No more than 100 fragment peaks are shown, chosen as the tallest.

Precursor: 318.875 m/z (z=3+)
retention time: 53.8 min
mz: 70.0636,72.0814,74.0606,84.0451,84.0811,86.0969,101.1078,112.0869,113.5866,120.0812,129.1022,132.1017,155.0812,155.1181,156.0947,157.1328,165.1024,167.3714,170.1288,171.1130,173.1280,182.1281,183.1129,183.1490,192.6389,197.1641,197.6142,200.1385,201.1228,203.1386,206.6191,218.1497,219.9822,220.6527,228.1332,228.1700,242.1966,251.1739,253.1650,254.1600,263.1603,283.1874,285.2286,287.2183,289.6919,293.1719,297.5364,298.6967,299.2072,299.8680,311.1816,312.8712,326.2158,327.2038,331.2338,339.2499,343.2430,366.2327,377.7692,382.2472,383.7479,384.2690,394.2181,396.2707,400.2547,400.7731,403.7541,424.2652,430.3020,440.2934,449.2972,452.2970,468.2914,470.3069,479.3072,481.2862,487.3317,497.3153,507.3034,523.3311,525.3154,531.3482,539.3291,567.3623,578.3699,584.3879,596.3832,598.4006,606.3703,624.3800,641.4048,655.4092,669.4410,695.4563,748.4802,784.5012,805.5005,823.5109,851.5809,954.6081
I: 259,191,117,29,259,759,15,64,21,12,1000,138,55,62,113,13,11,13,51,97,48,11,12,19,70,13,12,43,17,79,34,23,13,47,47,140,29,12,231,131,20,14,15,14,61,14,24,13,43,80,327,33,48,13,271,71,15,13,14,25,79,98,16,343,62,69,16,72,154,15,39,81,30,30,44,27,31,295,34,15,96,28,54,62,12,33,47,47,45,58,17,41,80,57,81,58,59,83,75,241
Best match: GPRLTVKAL, probability 99%
Explained intensity: 58%
Cleavages seen: 8 of 8
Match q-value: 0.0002
Protein: Ubiquitin carboxyl-terminal hydrolase 48 (USP48, Q86UV5)
Protein positions: 545-553
Neutral mass: 953.603 Da
Annotation:
L/I immonium	86.0969
a4+	396.2707
b3+	311.1816
a5+	497.3153
y3+	331.2338
K-NH3 immonium	84.0811
P immonium	70.0636
precursor+	954.6081
V immonium	72.0814
y4+	430.3020
y1+	132.1017
T immonium	74.0606
b3++	156.0947
b5+	525.3154
b8+	823.5109
y8+++	299.8680
y2+	203.1386
b4+	424.2652
y7++	400.7731
R-NH3 immonium	112.0869
internal-PRLTV	567.3623
internal-TVKA	400.2547
b8-H2O+	805.5005
b6+	624.3800
internal-PRLTVK	695.4563
b2+	155.0812
a6+	596.3832
b6-H2O+	606.3703
internal-VKA	299.2072
y8++	449.2972
b5-H2O+	507.3034
precursor-H2O+++	312.8712
internal-RLTV	470.3069
internal-PRLT	468.2914
y5+	531.3482
b5++	263.1603
K immonium	101.1078
y8-H2O++	440.2934
b3-H2O+	293.1719
a3+	283.1874

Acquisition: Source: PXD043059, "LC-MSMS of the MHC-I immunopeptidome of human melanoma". Sample: Homo sapiens. The sample: extract: MHC class I immunoprecipitated peptides. The peptides were analyzed without enzymatic digestion. Which instrument? orbitrap.